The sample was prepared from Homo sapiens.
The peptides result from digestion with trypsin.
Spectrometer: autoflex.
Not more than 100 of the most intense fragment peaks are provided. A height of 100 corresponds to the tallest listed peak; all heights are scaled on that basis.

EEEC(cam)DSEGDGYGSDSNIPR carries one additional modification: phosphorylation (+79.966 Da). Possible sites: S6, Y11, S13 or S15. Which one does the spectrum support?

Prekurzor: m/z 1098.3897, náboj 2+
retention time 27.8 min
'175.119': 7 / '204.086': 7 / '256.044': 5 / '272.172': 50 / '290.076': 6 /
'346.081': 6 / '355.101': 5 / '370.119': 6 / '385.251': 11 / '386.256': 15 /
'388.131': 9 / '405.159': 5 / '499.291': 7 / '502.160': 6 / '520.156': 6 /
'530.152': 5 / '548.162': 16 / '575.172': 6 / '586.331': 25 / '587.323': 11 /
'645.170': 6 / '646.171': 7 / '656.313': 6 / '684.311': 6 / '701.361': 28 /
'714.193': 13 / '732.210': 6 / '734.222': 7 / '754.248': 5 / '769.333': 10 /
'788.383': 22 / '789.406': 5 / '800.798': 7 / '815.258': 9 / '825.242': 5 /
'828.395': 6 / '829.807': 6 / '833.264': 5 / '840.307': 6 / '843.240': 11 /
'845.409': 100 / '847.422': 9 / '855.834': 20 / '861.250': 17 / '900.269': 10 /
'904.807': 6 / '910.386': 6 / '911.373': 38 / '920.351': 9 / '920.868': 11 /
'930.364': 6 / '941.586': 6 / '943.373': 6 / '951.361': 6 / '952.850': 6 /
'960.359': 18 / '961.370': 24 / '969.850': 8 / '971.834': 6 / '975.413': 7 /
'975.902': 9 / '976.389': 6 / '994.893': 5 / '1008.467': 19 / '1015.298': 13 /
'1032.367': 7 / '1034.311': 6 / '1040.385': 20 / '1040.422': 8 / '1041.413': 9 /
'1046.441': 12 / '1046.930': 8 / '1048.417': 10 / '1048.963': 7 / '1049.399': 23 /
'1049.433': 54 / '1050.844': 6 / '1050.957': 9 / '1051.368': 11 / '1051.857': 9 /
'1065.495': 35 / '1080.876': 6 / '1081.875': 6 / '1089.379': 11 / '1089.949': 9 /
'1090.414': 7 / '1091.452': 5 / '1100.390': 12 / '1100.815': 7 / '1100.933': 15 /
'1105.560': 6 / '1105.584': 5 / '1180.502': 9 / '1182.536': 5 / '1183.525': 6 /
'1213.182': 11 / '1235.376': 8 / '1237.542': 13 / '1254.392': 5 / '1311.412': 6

Modification at S6 explains y9 at 1008.467, y10 at 1065.495 and y12 at 1237.542; modification at Y11 does not. Supporting ion data: y7 at 788.383, y8 at 845.409 and y10 at 1065.495. Fit: S6, not S13. S6, not S15, is consistent with y6 at 701.361, y8 at 845.409 and y10 at 1065.495. The modified site is S6, giving EEEC(cam)DS(ph)EGDGYGSDSNIPR.

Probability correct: 99%
Ion assignments:
845.409: y8
272.172: y2
1065.495: y10
701.361: y6
586.331: y5
1049.399: parent-H3PO4(2+)
788.383: y7
855.834: y16-H3PO4(2+)
1008.467: y9
960.359: y17-H2O(2+)
861.250: b7-H3PO4
548.162: b4
1237.542: y12
385.251: y3
1089.379: parent-H2O(2+)
388.131: b3
920.351: y17-H3PO4(2+)
1180.502: y11
499.291: y4
175.119: y1
732.210: b6-H3PO4
370.119: b3-H2O
645.170: b5-H2O
828.395: y8-NH3
530.152: b4-H2O